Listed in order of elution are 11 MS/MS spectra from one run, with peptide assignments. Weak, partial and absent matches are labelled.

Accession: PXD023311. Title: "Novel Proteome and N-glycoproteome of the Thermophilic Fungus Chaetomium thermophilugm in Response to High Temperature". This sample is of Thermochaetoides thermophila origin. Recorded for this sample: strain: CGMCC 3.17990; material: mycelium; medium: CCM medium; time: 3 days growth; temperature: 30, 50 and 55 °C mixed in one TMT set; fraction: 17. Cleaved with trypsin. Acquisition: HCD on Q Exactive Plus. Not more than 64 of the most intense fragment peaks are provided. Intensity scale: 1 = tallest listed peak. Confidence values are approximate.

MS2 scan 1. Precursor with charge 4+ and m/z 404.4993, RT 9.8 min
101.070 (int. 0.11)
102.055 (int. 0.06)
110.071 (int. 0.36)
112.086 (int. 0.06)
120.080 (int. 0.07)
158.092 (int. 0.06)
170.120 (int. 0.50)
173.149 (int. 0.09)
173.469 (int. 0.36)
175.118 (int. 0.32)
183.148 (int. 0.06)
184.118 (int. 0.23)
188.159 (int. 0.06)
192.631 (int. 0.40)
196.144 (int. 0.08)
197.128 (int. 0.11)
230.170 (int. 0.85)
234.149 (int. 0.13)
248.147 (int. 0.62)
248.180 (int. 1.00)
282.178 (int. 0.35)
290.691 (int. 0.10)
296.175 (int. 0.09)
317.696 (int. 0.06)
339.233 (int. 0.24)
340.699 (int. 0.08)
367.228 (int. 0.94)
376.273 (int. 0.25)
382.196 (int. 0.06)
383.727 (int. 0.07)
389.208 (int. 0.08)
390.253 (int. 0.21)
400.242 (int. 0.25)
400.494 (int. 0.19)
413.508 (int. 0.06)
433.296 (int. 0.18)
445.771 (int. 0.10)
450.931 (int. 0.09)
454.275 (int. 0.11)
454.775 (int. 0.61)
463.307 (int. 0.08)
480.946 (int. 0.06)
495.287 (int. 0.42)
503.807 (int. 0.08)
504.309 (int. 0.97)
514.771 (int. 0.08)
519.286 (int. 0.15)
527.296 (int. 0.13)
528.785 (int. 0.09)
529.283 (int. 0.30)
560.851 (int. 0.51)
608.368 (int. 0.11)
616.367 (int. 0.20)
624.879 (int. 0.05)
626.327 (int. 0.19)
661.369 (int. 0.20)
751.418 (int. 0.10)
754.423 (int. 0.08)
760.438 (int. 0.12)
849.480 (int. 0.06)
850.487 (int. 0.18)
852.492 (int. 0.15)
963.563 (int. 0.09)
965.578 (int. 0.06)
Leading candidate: (+229.16)-HQLHDILRVVR [very low]
Fragment ions:
504.309  y8(2+)
367.228  b1
230.170  intact tag
248.147  b2(2+)
560.851  y9(2+)
495.287  b2
110.071  imm. H
175.118  y1
400.242  prec-NH3(4+)
339.233  a1
184.118  b1(2+)
616.367  y10-NH3(2+)
400.494  prec-NH3(4+) 13C
608.368  b3
101.070  imm. Q
296.175  b3-NH3(2+)
112.086  imm. R-NH3
158.092  y1-NH3
624.879  y10(2+)

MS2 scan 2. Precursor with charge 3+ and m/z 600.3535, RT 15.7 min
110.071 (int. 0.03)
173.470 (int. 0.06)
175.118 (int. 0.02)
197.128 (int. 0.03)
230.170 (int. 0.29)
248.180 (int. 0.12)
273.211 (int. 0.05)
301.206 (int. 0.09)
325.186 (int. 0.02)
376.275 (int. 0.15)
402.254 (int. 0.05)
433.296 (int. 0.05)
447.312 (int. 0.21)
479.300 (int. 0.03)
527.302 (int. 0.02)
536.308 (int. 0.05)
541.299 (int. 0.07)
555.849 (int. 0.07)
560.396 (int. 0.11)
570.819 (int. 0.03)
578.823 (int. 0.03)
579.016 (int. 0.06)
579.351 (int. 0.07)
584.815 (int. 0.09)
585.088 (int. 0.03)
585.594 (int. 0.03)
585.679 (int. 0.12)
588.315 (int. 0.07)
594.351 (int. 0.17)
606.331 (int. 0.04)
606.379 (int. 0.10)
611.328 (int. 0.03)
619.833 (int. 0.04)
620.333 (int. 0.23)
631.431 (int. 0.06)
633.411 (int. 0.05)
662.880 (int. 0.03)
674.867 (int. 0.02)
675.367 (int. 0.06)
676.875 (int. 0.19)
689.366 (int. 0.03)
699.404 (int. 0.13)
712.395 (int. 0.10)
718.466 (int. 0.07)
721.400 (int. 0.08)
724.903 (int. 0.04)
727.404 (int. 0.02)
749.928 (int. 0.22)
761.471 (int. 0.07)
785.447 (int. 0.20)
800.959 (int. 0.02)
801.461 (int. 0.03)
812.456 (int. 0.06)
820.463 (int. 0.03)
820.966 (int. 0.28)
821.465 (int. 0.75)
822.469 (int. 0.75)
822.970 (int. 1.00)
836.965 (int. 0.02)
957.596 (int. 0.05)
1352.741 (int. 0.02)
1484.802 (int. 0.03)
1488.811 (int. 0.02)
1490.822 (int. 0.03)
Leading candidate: unidentified

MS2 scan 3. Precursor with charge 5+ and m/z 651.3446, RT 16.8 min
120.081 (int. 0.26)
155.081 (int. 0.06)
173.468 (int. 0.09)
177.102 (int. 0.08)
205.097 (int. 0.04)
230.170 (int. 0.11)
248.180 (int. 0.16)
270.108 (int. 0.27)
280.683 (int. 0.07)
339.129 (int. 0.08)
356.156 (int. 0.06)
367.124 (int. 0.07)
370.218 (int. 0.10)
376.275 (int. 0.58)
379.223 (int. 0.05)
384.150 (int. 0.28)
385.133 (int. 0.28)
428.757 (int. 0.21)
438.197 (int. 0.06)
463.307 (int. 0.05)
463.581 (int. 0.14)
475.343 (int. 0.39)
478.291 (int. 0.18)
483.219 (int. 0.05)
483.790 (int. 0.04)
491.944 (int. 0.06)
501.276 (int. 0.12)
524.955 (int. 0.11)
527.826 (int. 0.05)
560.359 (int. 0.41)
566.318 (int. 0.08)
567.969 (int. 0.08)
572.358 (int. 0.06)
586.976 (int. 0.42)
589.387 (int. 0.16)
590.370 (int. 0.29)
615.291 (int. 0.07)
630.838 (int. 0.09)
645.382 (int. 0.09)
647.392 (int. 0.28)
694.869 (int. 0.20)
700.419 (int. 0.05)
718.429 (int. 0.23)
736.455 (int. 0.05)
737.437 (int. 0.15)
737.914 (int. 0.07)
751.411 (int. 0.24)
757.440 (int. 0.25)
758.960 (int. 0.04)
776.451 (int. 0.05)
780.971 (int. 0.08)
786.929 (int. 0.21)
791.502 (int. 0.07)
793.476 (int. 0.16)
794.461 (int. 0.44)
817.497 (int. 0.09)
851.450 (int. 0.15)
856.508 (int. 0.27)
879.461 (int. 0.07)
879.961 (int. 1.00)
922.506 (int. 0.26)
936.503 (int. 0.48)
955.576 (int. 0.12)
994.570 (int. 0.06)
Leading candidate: no reliable match

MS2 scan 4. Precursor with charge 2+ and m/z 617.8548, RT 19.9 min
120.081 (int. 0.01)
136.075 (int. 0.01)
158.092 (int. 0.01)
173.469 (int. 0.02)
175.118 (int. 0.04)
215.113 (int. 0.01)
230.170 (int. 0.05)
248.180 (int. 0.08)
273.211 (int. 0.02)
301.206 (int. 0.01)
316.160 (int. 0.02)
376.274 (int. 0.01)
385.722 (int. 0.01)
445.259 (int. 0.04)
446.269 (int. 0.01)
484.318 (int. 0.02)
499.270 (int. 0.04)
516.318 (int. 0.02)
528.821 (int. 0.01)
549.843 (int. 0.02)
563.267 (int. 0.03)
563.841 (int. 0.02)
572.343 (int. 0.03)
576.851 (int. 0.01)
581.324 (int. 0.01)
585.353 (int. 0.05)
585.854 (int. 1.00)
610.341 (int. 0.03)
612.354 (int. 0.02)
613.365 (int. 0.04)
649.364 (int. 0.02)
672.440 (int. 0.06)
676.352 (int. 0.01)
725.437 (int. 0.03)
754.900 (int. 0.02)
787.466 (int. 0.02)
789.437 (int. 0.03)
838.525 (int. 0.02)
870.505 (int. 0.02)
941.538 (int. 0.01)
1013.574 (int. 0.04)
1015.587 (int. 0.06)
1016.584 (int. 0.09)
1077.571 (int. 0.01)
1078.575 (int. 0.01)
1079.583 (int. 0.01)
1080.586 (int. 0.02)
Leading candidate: (+229.16)-AM(+15.99)DLILTGR [fairly high]
Modified residues: a TMT 6/10/11-plex tag on the N-terminus and oxidation on M2; Protein: Probable enoyl-CoA hydratase, mitochondrial (CTHT_0070770, G0SFG9)
Fragment ions:
585.854  prec-CH4SO(2+)
672.440  y6
230.170  intact tag
175.118  y1
499.270  b3-CH4SO
725.437  b5-CH4SO
789.437  b5
563.267  b3
870.505  y8-CH4SO
612.354  b4-CH4SO
316.160  y3-NH3
787.466  y7
838.525  b6-CH4SO
273.211  a1
676.352  b4
446.269  y4
301.206  b1
158.092  y1-NH3
385.722  y7-NH3(2+)
215.113  y2-NH3

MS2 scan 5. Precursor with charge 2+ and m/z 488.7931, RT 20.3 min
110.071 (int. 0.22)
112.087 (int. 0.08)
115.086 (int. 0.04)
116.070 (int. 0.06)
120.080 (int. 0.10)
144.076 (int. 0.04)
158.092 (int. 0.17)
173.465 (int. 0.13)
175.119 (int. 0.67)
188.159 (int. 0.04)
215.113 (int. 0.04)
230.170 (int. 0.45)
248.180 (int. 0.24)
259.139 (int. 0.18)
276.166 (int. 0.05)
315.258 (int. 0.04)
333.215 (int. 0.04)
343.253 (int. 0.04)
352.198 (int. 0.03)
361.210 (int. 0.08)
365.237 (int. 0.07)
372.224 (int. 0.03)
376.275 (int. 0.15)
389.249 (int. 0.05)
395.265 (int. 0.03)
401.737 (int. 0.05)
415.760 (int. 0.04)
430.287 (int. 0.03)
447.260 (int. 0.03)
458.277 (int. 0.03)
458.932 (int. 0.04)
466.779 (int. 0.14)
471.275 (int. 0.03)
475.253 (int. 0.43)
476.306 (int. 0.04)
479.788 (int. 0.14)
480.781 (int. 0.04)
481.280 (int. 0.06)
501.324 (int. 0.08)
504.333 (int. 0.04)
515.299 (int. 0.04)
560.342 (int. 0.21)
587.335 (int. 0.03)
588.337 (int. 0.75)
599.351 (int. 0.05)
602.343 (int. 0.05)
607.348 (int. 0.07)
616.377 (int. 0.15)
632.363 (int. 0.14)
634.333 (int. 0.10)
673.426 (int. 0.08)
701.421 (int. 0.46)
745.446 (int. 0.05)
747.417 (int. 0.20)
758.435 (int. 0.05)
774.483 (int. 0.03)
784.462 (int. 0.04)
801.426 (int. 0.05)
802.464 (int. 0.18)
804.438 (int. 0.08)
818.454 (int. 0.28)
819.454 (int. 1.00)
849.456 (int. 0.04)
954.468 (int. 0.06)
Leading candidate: (+229.16)-IGTMLGR [low]
Fragment ions:
175.119  y1
230.170  intact tag
802.464  b6
158.092  y1-NH3
632.363  b4
479.788  prec-H2O(2+)
634.333  y6
501.324  b3
112.087  imm. R-NH3
745.446  b5
215.113  y2-NH3
315.258  a1
784.462  b6-H2O
343.253  b1

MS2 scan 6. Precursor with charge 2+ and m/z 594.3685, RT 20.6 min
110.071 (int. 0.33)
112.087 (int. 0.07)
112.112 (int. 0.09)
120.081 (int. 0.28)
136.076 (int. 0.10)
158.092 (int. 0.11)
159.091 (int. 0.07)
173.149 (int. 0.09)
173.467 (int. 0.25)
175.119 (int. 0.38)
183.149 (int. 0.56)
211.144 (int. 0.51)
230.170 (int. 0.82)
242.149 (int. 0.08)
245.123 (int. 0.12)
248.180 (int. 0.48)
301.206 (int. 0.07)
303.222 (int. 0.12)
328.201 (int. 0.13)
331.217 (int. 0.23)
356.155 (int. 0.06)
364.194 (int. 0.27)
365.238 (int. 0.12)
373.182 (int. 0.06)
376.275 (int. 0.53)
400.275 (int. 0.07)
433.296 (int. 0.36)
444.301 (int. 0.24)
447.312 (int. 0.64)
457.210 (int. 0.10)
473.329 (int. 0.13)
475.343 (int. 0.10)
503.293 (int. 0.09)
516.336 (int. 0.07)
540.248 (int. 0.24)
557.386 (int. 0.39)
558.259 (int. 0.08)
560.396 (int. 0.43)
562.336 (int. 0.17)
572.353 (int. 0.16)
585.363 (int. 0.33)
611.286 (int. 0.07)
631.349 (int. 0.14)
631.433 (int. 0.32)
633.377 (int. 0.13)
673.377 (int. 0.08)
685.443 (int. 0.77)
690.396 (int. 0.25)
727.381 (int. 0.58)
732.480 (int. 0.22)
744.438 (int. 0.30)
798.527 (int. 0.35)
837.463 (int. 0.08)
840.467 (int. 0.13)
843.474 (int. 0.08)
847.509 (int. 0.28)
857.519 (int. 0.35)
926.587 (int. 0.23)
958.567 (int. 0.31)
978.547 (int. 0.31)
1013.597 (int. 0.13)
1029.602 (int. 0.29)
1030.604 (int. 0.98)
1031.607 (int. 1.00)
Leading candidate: (+229.16)-TLLQLQSR [high]
Modified residues: a TMT 6/10/11-plex tag on the N-terminus; Protein: NACHT domain-containing protein (CTHT_0049690, G0SBC1)
Fragment ions:
230.170  intact tag
685.443  b4
557.386  b3
175.119  y1
798.527  b5
857.519  y7
585.363  prec-H2O(2+)
744.438  y6
444.301  b2
331.217  b1
926.587  b6
631.349  y5
245.123  y2-NH3
303.222  a1
158.092  y1-NH3
503.293  y4
112.087  imm. R-NH3
373.182  y3-NH3

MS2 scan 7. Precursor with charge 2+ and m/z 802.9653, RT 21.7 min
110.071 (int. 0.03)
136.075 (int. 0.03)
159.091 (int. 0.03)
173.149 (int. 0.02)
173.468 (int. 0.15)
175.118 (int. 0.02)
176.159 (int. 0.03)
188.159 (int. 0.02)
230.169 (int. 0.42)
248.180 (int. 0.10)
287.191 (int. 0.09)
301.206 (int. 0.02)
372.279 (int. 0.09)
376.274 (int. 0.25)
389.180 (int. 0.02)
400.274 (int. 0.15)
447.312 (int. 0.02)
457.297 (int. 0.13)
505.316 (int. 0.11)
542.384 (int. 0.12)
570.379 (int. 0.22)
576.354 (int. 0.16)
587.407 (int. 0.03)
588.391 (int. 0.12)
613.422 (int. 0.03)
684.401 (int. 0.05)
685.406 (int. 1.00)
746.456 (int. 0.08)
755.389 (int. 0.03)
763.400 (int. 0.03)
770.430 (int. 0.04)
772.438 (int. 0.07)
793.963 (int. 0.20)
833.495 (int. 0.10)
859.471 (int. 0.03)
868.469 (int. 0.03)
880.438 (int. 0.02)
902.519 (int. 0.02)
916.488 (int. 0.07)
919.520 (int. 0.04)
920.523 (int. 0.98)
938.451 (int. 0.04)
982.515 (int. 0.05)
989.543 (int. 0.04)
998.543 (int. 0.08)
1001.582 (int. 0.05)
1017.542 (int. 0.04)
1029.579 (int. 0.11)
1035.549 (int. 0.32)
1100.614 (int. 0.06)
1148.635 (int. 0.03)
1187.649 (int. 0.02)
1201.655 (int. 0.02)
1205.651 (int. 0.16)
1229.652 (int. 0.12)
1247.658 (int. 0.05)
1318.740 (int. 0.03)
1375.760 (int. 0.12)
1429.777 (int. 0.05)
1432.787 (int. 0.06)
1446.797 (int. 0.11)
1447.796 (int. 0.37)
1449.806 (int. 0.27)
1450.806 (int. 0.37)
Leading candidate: no reliable match

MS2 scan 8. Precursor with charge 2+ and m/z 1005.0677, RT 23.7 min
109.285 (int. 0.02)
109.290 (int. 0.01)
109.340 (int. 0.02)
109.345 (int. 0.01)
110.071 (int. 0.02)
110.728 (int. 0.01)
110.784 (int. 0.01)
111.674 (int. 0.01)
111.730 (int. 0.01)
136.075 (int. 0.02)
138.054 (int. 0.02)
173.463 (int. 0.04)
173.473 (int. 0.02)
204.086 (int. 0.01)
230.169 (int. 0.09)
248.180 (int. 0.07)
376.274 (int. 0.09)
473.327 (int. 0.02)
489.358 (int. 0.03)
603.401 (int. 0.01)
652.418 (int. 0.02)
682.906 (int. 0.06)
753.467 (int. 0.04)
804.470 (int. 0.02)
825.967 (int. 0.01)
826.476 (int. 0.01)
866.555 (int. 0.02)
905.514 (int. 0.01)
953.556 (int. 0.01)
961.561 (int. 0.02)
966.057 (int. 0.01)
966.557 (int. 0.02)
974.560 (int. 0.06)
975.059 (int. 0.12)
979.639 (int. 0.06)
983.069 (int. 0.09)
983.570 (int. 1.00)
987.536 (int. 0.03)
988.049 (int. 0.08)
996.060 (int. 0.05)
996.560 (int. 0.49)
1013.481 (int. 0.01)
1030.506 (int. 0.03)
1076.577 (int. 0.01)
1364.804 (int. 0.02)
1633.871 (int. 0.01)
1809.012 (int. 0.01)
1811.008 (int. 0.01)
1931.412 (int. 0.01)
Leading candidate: no reliable match

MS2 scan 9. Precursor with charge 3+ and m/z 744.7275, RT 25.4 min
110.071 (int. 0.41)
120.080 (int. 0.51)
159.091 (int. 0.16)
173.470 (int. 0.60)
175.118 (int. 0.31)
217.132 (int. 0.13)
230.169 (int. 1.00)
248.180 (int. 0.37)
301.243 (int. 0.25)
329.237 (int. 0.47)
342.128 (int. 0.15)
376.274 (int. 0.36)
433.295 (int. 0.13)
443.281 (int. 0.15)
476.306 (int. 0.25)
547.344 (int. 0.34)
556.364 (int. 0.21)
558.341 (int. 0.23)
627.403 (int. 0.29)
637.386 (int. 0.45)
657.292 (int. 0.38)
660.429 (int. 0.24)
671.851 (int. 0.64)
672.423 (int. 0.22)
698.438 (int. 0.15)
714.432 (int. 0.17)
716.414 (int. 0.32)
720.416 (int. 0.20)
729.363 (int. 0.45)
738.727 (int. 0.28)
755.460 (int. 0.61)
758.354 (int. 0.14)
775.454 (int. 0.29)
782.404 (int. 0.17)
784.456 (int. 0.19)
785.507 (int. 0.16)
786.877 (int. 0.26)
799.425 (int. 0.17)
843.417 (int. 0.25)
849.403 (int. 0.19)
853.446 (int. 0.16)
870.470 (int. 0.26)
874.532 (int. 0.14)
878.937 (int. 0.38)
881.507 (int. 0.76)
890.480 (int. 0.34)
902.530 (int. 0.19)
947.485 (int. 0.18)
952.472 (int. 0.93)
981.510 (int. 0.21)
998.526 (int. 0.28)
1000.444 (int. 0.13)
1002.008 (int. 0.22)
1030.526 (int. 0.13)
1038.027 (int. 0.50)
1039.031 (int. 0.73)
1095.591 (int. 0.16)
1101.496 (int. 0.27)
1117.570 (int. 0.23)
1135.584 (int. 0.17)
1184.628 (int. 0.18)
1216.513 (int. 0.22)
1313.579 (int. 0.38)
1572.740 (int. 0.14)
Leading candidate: no reliable match

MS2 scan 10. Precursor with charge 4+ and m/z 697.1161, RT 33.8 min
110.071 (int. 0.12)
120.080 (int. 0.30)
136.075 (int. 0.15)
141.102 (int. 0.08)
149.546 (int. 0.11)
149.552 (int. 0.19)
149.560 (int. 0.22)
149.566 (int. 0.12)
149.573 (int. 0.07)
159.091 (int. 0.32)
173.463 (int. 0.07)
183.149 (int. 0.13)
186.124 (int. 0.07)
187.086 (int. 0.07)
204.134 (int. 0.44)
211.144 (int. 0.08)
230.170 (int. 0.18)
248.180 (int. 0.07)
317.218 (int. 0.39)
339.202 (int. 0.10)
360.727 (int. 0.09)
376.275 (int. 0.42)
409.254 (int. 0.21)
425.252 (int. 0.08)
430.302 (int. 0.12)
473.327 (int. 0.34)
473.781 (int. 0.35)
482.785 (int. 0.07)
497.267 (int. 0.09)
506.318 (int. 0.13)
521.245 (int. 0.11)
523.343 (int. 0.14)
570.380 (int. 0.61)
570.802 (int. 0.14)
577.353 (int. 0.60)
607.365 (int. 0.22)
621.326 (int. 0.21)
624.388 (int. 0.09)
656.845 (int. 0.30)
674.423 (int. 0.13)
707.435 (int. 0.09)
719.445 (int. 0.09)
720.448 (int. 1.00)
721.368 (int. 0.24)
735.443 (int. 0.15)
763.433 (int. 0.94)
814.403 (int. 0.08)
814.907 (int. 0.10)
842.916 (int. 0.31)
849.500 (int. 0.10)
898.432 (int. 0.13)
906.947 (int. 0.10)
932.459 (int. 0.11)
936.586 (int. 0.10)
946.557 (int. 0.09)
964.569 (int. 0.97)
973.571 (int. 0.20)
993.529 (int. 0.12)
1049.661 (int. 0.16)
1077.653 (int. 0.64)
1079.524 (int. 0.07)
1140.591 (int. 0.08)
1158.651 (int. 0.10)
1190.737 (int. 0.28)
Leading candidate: not identified

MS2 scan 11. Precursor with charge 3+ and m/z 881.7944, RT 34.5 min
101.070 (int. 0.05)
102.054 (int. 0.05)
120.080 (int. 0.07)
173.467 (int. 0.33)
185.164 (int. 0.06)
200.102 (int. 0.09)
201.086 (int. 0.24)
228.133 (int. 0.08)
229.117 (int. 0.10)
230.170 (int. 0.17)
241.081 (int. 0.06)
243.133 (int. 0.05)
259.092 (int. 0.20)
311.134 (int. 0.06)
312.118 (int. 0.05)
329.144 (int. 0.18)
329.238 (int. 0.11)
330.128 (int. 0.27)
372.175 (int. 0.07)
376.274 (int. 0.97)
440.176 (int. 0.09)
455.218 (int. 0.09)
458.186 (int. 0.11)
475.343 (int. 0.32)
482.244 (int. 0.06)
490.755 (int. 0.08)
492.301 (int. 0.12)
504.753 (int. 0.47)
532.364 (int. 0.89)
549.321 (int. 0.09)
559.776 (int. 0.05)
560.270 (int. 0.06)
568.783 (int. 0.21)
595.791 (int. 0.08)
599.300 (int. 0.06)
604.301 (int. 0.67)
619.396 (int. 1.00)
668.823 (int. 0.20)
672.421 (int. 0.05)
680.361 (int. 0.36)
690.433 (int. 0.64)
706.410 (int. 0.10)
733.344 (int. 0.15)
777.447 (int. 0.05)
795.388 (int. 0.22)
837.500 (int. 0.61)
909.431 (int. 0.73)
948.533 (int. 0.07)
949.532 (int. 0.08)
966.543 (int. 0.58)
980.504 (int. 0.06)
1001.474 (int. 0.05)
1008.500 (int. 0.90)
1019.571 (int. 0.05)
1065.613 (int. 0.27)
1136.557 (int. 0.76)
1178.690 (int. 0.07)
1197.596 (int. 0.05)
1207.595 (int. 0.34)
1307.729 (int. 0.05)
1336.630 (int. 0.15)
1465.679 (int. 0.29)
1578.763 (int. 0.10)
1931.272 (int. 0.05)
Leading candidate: no peptide assigned